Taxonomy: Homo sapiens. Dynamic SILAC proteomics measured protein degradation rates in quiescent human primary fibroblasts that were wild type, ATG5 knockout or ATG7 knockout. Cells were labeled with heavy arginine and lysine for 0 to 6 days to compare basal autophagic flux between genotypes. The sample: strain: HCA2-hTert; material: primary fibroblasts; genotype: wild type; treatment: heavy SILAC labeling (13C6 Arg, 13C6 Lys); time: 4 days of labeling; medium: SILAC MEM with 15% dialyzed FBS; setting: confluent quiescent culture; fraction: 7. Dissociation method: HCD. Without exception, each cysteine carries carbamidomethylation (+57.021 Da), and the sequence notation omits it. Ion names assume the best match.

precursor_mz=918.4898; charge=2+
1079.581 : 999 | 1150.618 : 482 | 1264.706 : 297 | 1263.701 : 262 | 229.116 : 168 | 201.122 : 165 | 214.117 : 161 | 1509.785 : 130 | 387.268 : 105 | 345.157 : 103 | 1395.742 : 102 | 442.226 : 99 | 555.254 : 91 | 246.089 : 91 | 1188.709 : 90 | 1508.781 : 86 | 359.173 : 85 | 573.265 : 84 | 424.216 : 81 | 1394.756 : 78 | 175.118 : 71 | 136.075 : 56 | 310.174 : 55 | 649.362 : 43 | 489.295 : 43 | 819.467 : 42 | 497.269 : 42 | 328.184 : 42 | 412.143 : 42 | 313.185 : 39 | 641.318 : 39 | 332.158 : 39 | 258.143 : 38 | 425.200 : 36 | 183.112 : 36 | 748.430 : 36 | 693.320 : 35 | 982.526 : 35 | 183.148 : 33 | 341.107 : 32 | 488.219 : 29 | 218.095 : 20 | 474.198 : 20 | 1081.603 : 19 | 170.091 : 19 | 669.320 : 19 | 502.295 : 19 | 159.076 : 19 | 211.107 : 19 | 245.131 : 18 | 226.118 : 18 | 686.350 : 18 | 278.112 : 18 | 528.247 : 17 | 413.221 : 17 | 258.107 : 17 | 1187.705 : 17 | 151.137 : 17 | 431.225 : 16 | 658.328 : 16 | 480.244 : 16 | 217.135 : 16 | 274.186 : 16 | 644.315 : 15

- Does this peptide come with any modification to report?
  Negative.

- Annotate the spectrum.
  {"y1": 175.118, "y2": 274.186, "y3": 387.268, "y4": 502.295, "y5": 649.362, "y6": 748.430, "y7": 819.467, "y8": 982.526, "y9": 1079.581, "y10": 1150.618, "y11": 1263.701, "y13": 1508.781, "b2": 229.116, "b3": 328.184, "b4": 442.226, "b5": 573.265, "b6": 686.350, "b2-H2O": 211.107, "b3-H2O": 310.174, "b4-H2O": 424.216, "b4-NH3": 425.200, "b5-H2O": 555.254, "b6-NH3": 669.320, "a2": 201.122, "internal-VN": 214.117, "internal-ML-CO": 217.135, "internal-NM-CO": 218.095, "internal-ML": 245.131, "internal-NM": 246.089, "internal-VVN": 313.185, "internal-APY": 332.158, "internal-VNM": 345.157, "internal-NML": 359.173, "internal-MLAP": 413.221, "internal-PYAV": 431.225, "internal-PYAVFD": 693.320, "Imm-Y": 136.075, "y11 isotope": 1264.706, "y13 isotope": 1509.785}

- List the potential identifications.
  EVVNMLAPYAVFDIVR
Estimated confidence: near certain

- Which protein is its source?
  Erlin-1 (ERLIN1, O75477), residues 92 to 107.

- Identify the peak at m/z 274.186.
  m/z 274.186, ion y2, the last 2 residues (VR), charge 1+.